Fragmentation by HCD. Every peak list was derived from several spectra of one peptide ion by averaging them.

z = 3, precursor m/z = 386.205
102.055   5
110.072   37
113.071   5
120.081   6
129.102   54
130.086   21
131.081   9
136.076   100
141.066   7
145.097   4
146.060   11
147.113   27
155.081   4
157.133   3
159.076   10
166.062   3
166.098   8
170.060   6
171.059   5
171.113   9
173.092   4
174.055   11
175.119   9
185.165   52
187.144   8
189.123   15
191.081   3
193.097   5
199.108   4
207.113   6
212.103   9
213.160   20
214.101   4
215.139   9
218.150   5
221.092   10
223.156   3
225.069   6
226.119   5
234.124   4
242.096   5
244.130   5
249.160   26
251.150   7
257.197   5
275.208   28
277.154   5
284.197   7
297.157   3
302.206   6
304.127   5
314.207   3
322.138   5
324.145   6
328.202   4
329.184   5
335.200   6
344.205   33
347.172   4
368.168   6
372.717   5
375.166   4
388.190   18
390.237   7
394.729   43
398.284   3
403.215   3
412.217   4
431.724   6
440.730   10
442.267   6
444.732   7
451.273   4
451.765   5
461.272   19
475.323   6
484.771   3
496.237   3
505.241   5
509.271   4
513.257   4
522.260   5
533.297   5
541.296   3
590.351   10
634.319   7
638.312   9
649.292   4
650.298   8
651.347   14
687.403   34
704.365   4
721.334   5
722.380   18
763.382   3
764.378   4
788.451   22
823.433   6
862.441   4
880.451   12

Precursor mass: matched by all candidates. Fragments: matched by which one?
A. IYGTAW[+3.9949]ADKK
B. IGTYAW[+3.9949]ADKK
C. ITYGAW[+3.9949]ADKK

IYGTAW[+3.9949]ADKK, listed as A. Matches (b and y ions) = 12 for A, 8 for B and 8 for C.

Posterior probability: 99%
Labelled peaks: imm. Y 136.076, y1-H2O+ 129.102, y2+ 275.208, y1+ 147.113, a2+ 249.160, y1-NH3+ 130.086, y4+ 461.272, y6+ 722.380, y5+ 651.347, y8+ 880.451, y8++ 440.730, y3+ 390.237, y5-NH3+ 634.319, y7+ 823.433, y8-H2O++ 431.724, internal-YGT-H2O 304.127, y9++ 522.260, y2-H2O+ 257.197, internal-YGT 322.138, b2+ 277.154, internal-W[+3.9949]ADK 505.241, y9-H2O++ 513.257, y8-H2O+ 862.441, y7++ 412.217, y6-H2O+ 704.365, y7-H2O++ 403.215